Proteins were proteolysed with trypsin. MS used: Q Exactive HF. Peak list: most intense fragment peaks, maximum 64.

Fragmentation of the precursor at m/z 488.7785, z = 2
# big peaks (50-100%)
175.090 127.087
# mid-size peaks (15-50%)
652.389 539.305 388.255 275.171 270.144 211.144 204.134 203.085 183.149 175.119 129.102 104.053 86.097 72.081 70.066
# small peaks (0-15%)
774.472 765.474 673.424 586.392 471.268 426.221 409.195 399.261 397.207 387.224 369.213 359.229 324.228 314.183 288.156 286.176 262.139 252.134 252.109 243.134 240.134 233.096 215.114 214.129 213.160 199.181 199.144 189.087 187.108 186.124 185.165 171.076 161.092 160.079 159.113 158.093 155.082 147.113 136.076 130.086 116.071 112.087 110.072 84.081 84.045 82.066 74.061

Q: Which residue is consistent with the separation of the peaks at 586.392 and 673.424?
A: Observed 87.032, residue mass 87.032, matched to serine (S).

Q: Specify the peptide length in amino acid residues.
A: Residue count: 10.

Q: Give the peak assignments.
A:
- 147.113: y1
- 204.134: y2
- 275.171: y3
- 388.255: y4
- 586.392: y6
- 673.424: y7
- 774.472: y8
- 203.085: b2
- 129.102: y1-H2O
- 130.086: y1-NH3
- 186.124: y2-H2O
- 187.108: y2-NH3
- 175.090: a2
- 270.144: internal-TSV-H2O
- 286.176: internal-SVV
- 288.156: internal-TSV
- 387.224: internal-TSVV
- 399.261: internal-SVVI
- 72.081: imm(V)
- 74.061: imm(T)
- 84.081: imm(K-NH3)
- 86.097: imm(L/I)
- 104.053: imm(M)

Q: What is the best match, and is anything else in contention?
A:
#1 AMTSVVIAGK (99%)
Probably mixed in: LPIIIHNR (2+), giving y1 175.119, b2 211.144, b3 324.228, y3 426.221, y4 539.305, y5 652.389, y6 765.474